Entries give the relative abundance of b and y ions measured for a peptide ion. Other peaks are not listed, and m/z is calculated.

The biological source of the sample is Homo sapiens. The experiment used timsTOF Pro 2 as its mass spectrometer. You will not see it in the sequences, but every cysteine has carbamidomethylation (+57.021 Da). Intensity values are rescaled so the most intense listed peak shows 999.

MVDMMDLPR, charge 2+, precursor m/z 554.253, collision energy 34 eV
272.172 410 y2
346.143 985 b3
385.256 527 y3
477.184 164 b4
500.283 370 y4
631.323 753 y5
723.251 301 b6
762.364 438 y6
877.391 999 y7
976.459 622 y8

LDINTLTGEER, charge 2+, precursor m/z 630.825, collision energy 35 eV
342.202 644 b3
490.226 999 y4
591.273 973 y5
704.357 618 y6
805.405 355 y7
919.448 434 y8

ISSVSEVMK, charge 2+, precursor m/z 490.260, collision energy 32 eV
278.153 999 y2
288.155 722 b3
377.222 848 y3
474.256 479 b5
506.264 437 y4
593.296 781 y5
692.365 294 y6
779.397 646 y7
833.407 168 b8
866.429 630 y8

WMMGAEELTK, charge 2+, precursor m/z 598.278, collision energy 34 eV
318.127 489 b2
449.168 468 b3
490.287 677 y4
619.330 656 y5
690.367 281 y6
706.269 94 b6
747.388 375 y7
878.429 999 y8
948.395 302 b8
1009.469 843 y9

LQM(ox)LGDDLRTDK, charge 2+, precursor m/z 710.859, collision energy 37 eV
242.150 516 b2
389.185 999 b3
502.269 516 b4
519.289 353 y4
632.373 327 y5
902.429 274 b8
919.448 379 y8
1032.532 424 y9
1307.626 372 y11

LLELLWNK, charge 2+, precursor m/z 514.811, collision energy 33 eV
227.175 129 b2
261.156 973 y2
356.218 958 b3
447.235 453 y3
469.302 402 b4
560.319 963 y4
673.403 314 y5
768.465 299 b6
802.446 999 y6
915.530 324 y7

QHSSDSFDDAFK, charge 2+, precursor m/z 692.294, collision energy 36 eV
266.125 412 b2
353.157 999 b3
365.218 937 y3
480.245 752 y4
555.216 773 b5
642.248 741 b6
789.316 103 b7
829.373 299 y7
944.400 433 y8
1031.432 402 y9
1090.407 278 b10
1118.464 896 y10